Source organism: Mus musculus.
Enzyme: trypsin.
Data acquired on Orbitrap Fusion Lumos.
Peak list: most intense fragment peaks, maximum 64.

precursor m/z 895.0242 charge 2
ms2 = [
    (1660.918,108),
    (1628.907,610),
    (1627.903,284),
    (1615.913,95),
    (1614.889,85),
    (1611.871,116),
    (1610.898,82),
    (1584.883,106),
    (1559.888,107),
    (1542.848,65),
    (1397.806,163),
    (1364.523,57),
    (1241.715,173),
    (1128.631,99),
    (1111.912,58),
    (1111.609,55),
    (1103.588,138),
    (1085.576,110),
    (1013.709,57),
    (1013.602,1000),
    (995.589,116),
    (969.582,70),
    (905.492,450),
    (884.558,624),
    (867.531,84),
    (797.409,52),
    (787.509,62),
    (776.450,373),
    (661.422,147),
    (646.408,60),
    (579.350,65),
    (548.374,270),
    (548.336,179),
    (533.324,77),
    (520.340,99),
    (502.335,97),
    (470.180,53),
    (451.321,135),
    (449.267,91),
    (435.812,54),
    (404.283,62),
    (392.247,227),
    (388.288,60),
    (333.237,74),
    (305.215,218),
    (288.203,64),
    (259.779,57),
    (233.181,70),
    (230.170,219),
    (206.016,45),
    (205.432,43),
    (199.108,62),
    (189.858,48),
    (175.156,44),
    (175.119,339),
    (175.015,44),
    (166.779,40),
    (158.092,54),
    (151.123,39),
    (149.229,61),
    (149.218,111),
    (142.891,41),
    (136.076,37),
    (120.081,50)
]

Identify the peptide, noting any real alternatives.
(+304.21)-SGVLDEPTIATILR (confidence 0.99)

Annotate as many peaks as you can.
- y1-NH3, 158.092
- y1, 175.119
- internal PT, 199.108
- y2, 288.203
- intact tag, 305.215
- b1, 392.247
- b2, 449.267
- y4, 502.335
- a3, 520.340
- b3, 548.336
- b4, 661.422
- b5, 776.450
- y7, 787.509
- y8-NH3, 867.531
- y8, 884.558
- b6, 905.492
- y9-H2O, 995.589
- y9, 1013.602
- b8-H2O, 1085.576
- b8, 1103.588
- y10-NH3, 1111.609
- y10, 1128.631
- y11, 1241.715
- y13, 1397.806

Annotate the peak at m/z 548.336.
m/z 548.336 corresponds to b3, i.e. the first 3 residues (SGV), charge 1+.

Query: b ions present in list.
b1, b2, b3, b4, b5, b6 and b8.

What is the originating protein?
Serine/threonine-protein kinase OSR1 (Oxsr1, Q6P9R2), residues 115 to 128; it is shared, with other genes numbering 1.